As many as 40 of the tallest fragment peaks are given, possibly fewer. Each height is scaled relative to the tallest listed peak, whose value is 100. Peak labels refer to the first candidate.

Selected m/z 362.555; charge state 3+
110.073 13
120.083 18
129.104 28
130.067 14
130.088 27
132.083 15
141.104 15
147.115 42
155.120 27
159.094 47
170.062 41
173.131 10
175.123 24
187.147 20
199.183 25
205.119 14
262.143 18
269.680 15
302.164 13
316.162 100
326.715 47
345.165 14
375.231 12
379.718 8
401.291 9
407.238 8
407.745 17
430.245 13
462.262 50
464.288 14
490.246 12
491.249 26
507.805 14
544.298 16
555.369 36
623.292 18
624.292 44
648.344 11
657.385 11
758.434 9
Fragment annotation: 110.07 immonium H | 129.10 y1-18 | 130.09 y1-17 | 147.12 y1 | 199.18 a2 | 379.72 y6^2+ | 407.24 y3 | 430.25 y7^2+ | 544.30 y4 | 657.39 y5 | 758.43 y6
Top hit: IITTLHM(+15.99)LK
Conf.: 99%
Also possible: none close
PTMs: oxidation on M7; Chemical formula: C49H88N12O13S; Calculated monoisotopic mass: 1084.6315 Da; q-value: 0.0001; Residues the ladder does not order: M7-L8

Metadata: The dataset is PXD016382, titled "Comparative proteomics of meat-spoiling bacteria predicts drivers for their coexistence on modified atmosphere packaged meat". Sample conditions: material: bacterial cells; medium: meat simulation medium; time: exponential growth phase. Enzyme: trypsin. Measured on Q Exactive HF-X (HCD).